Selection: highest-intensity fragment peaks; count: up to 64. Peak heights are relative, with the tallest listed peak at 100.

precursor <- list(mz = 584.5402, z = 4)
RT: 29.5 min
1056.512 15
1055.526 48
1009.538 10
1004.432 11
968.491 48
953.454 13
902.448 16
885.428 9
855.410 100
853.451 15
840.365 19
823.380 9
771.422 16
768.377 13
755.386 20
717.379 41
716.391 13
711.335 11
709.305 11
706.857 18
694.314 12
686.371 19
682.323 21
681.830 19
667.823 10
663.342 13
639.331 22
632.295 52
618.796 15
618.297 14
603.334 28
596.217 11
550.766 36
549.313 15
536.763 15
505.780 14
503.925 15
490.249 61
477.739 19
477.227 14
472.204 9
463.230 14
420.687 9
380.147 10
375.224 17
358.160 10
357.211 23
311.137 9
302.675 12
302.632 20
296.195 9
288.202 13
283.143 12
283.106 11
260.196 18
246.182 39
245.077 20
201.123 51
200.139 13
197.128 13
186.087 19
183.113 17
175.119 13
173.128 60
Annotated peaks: 246.182 y2, 375.224 y3, 490.249 y4, 603.334 y5, 717.379 y6, 902.448 y8, 840.365 b7, 420.687 b7++, 953.454 b8, 477.227 b8++, 550.766 b9++, 632.295 b10++, 681.830 b11++, 357.211 y3-H2O, 885.428 y8-NH3, 1055.526 y10-NH3, 186.087 b3-H2O++, 358.160 IDE internal, 472.204 NIDE internal
Likeliest peptide: MKEGQEHIFYVAGQNIDEVK, probability 99%
Modifications: none; Theoretical neutral mass: 2334.1314 Da; Precursor mass error: +0.1 ppm; Matched intensity: 37%; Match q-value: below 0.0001; Protein match: Endoplasmin (EmuJ_001043900, A0A068YD70); Protein positions: 504-523; Neutral mass: 2334.132 Da; Residues the ladder does not order: M1-H7, G13-Q14, V19-K20
Further peaks fit a co-eluting peptide: LSISETYDLK (2+), giving 201.123 b2, 260.196 y2, 639.331 y5, 768.377 y6, 855.410 y7, 968.491 y8

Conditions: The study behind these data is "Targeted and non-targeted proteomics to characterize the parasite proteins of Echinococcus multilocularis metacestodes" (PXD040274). Species sampled: Echinococcus multilocularis. Sample details: material: metacestode vesicle tissue; method: nanoLC C18, Q Exactive, data-dependent label-free. Proteolytic enzyme: trypsin. Which fragmentation method? HCD.